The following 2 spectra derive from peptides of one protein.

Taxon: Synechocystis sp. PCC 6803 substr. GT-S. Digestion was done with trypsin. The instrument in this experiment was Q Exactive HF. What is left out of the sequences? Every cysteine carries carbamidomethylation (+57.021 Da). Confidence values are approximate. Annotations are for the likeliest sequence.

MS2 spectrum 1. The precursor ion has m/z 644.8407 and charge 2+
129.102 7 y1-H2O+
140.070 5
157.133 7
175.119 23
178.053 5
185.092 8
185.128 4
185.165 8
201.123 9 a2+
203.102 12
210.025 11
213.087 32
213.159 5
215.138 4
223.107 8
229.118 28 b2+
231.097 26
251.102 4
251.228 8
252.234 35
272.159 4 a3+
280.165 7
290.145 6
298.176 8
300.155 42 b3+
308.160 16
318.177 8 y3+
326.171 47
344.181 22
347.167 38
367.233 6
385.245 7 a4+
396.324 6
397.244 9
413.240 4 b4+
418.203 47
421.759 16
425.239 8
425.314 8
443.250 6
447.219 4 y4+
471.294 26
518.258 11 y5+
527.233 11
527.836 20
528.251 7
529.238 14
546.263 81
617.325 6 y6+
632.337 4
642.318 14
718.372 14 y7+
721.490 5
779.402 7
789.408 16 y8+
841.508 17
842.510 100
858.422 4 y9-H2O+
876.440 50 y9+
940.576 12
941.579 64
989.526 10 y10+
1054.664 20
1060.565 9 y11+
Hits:
- LDALSATVAEGNK: 99%

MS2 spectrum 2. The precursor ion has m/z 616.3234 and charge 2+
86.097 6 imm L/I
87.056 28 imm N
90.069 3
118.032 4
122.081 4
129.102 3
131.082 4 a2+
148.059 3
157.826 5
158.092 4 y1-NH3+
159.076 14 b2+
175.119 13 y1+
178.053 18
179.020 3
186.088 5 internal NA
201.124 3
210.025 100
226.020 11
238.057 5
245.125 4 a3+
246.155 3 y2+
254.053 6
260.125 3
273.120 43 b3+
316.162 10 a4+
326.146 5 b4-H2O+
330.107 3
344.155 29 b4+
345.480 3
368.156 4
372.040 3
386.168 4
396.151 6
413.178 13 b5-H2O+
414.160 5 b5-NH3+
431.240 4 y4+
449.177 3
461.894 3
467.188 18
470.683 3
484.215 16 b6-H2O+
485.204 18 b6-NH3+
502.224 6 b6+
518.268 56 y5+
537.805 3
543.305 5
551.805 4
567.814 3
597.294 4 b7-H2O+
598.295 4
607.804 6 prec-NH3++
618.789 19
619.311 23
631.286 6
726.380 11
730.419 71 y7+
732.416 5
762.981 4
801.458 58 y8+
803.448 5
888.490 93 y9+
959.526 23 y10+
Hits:
- TGNASAIVSNAAR: 99%

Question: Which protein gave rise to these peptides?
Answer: C-phycocyanin beta subunit (cpcB, Q54714).

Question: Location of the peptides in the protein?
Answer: LDALSATVAEGNK (24-36), TGNASAIVSNAAR (45-57).

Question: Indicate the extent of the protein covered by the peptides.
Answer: 15% coverage, from 26 of 172 residues.